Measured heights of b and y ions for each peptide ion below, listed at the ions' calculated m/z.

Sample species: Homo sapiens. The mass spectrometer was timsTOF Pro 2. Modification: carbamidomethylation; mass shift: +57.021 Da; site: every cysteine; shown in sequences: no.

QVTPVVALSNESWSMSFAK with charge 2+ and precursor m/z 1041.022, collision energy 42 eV
329.1819 | 64 [b3]; 525.3031 | 75 [b5]; 670.3229 | 81 [y6]; 808.4927 | 48 [b8]; 856.4022 | 36 [y7];
895.5247 | 73 [b9]; 1186.5198 | 86 [y10]; 1273.5518 | 100 [y11]

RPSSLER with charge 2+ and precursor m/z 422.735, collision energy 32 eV
304.1616 | 80 [y2]; 417.2456 | 100 [y3]; 504.2776 | 17 [y4]; 591.3097 | 89 [y5]; 670.3519 | 98 [b6];
688.3624 | 96 [y6]

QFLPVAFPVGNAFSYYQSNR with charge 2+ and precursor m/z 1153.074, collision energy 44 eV
376.1939 | 63 [y3]; 389.2183 | 100 [b3]; 486.2711 | 42 [b4]; 585.3395 | 46 [b5]; 656.3766 | 63 [b6];
803.4451 | 76 [b7]; 900.4978 | 33 [b8]; 917.4112 | 57 [y7]; 999.5662 | 31 [b9]; 1249.5596 | 44 [y10];
1306.5811 | 56 [y11]; 1502.7023 | 40 [y13]; 1649.7706 | 20 [y14]

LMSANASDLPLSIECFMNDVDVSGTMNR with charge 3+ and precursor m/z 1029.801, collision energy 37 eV
420.2024 | 41 [y3]; 517.2439 | 4 [b5]; 521.2501 | 21 [y4]; 578.2715 | 37 [y5]; 588.2810 | 16 [b6];
604.2722 | 35 [y11²⁺]; 665.3035 | 100 [y6]; 669.7925 | 26 [y12²⁺]; 675.3130 | 30 [b7]; 743.3267 | 9 [y13²⁺];
764.3719 | 38 [y7]; 790.3400 | 33 [b8]; 879.3989 | 35 [y8]; 887.8633 | 20 [y15²⁺]; 903.4241 | 85 [b9];
944.4053 | 25 [y16²⁺]; 978.4673 | 20 [y9]; 1000.4768 | 21 [b10]; 1092.9897 | 28 [y19²⁺]; 1093.4943 | 11 [y10];
1113.5609 | 30 [b11]; 1200.5929 | 14 [b12]; 1207.5372 | 21 [y11]; 1250.5613 | 26 [y22²⁺]; 1313.6770 | 36 [b13];
1338.5776 | 20 [y12]; 1343.1013 | 19 [y24²⁺]; 1442.7196 | 14 [b14]; 1485.6461 | 8 [y13]; 1487.6561 | 5 [y27²⁺];
1602.7502 | 15 [b15]; 1645.6768 | 17 [y14]

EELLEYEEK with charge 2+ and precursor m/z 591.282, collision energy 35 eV
259.0925 | 16 [b2]; 276.1554 | 43 [y2]; 405.1980 | 48 [y3]; 485.2606 | 51 [b4]; 568.2613 | 43 [y4];
697.3039 | 100 [y5]; 810.3880 | 42 [y6]; 923.4720 | 39 [y7]; 1052.5146 | 22 [y8]

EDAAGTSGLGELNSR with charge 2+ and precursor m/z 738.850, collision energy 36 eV
245.0768 | 82 [b2]; 316.1139 | 58 [b3]; 376.1939 | 90 [y3]; 387.1510 | 52 [b4]; 444.1725 | 72 [b5];
489.2780 | 49 [y4]; 545.2202 | 76 [b6]; 618.3206 | 90 [y5]; 675.3420 | 100 [y6]; 689.2737 | 21 [b8];
788.4261 | 90 [y7]; 802.3577 | 35 [b9]; 845.4476 | 86 [y8]; 859.3792 | 57 [b10]; 932.4796 | 70 [y9];
1033.5272 | 76 [y10]; 1090.5487 | 93 [y11]; 1101.5059 | 10 [b12]; 1161.5858 | 42 [y12]

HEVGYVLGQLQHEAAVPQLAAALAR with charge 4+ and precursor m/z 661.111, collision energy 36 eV
267.1088 | 34 [b2]; 366.1772 | 62 [b3]; 430.2773 | 56 [y4]; 455.7771 | 95 [y9²⁺]; 501.3144 | 57 [y5];
572.3515 | 100 [y6]; 586.2620 | 45 [b5]; 685.4355 | 67 [y7]; 745.8730 | 55 [b13²⁺]; 781.3915 | 62 [b14²⁺];
798.4145 | 55 [b7]; 813.4941 | 94 [y8]; 816.9101 | 48 [b15²⁺]; 866.4443 | 48 [b16²⁺]; 910.5469 | 17 [y9]

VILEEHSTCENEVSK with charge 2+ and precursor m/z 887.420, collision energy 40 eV
326.2438 | 51 [b3]; 333.2133 | 100 [y3]; 455.2864 | 52 [b4]; 576.2988 | 85 [y5]; 705.3414 | 66 [y6];
721.3879 | 74 [b6]; 1053.4517 | 43 [y9]; 1069.4983 | 45 [b9]; 1190.5106 | 58 [y10]; 1319.5532 | 32 [y11];
1441.6263 | 11 [b12]; 1540.6948 | 58 [b13]

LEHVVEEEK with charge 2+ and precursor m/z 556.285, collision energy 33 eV
276.1554 | 40 [y2]; 380.1928 | 79 [b3]; 405.1980 | 73 [y3]; 479.2613 | 100 [b4]; 534.2406 | 63 [y4];
578.3297 | 87 [b5]; 633.3090 | 59 [y5]; 707.3723 | 56 [b6]; 732.3774 | 60 [y6]; 836.4149 | 49 [b7];
869.4363 | 62 [y7]; 998.4789 | 13 [y8]